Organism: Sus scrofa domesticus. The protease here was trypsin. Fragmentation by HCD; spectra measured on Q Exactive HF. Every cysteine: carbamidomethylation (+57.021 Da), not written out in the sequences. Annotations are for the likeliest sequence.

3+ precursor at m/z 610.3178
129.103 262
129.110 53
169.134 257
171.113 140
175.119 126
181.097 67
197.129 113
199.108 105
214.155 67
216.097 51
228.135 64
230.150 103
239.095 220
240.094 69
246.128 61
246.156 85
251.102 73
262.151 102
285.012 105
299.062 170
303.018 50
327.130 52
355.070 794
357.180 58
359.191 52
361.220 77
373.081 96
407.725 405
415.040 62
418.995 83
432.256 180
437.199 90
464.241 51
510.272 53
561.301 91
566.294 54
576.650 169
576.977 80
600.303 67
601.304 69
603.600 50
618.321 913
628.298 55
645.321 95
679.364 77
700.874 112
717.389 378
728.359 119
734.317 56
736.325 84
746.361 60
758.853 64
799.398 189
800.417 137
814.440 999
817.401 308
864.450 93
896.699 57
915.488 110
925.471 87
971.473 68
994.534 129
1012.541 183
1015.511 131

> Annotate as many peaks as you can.
175.119 → y1 +R
262.151 → y2 +S
361.220 → y3 +V
432.256 → y4 +A
561.301 → y5 +E
618.321 → y6 +G
717.389 → y7 +V
814.440 → y8 +P
407.725 → y8++
915.488 → y9 +T
1012.541 → y10 +P
864.450 → y17++
230.150 → b2 +TK
359.191 → b3 +E
645.321 → b6 +SQA
746.361 → b7 +T
817.401 → b8 +A
1015.511 → b10 +PT
994.534 → y10-H2O
628.298 → b6-NH3
728.359 → b7-H2O
799.398 → b8-H2O
169.134 → PV-CO internal
171.113 → AV internal
181.097 → PT-H2O internal
197.129 → PV internal
199.108 → PT internal
216.097 → SQ internal
357.180 → VGEA internal

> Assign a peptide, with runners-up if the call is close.
TKESQATAPTPVGEAVSR (confidence 0.99)

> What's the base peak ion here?
m/z 814.440, ion y8, the last 8 residues (PVGEAVSR), charge 1+.